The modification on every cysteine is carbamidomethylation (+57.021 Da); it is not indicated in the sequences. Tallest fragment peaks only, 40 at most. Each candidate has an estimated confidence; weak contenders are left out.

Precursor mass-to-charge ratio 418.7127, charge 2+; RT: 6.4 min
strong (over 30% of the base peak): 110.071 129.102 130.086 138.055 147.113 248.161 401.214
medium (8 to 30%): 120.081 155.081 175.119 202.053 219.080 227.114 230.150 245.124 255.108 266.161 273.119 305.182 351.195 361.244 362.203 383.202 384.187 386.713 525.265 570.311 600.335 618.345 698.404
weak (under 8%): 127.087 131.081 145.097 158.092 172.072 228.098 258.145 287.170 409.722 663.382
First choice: AM[Oxidation]EQLTK - very high
Modifications: oxidation on M2; Chemical formula: C34H61N9O13S; Error: -0.1 ppm; Bond coverage: 4 of 6; From protein: 1-phosphatidylinositol 4,5-bisphosphate phosphodiesterase beta-3 (PLCB3, Q01970); Protein positions: 625-631; Taxon: Homo sapiens; Measured neutral mass: 835.411 Da; Order taken from the database: A1-M2, E3-Q4
Peak identities: 147.113 -> y(1) +K, 248.161 -> y(2) +T, 361.244 -> y(3) +L, 618.345 -> y(5) +EQ, 219.080 -> b(2) +AM[Oxidation], 129.102 -> y(1)-H2O, 130.086 -> y(1)-NH3, 230.150 -> y(2)-H2O, 600.335 -> y(5)-H2O, 155.081 -> b(2)-CH4SO, 525.265 -> b(5)-CH4SO, 386.713 -> p-CH4SO++

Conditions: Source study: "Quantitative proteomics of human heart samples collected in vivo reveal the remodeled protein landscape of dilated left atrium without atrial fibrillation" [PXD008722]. Sample origin: Homo sapiens. Sample conditions: material: right atrium biopsy; clinical group: mitral valve regurgitation; fraction: 8. Cleaved with trypsin. Fragmentation: HCD; instrument: Q Exactive.